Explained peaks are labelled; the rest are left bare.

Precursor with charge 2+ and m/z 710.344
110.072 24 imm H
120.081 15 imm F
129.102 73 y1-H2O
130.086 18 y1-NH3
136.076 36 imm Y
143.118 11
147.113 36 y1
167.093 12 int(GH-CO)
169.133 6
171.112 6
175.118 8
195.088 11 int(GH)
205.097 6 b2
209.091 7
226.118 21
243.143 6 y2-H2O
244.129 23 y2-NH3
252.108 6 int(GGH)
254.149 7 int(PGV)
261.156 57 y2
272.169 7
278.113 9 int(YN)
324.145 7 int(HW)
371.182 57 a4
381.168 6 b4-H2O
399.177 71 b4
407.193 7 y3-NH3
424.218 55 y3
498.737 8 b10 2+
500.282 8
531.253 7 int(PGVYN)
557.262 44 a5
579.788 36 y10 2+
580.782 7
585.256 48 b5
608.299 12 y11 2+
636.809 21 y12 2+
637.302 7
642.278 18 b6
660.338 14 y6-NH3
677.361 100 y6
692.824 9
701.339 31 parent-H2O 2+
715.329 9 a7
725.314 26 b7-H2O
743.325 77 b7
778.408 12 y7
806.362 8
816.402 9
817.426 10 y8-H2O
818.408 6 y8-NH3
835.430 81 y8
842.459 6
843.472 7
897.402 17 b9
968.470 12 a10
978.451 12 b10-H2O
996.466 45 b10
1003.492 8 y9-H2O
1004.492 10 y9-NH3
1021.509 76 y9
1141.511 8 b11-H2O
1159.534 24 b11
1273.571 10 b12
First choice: FGGHWGTPGVYNK [confident, 99%]
PTMs: none
Calculated mass: 1418.6731 Da
Explained intensity: 91%
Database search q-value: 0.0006

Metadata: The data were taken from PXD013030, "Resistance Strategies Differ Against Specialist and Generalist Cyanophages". Sample conditions: organism: Synechococcus; treatment: uninfected. The digesting enzyme was trypsin. Acquired on Q Exactive with HCD.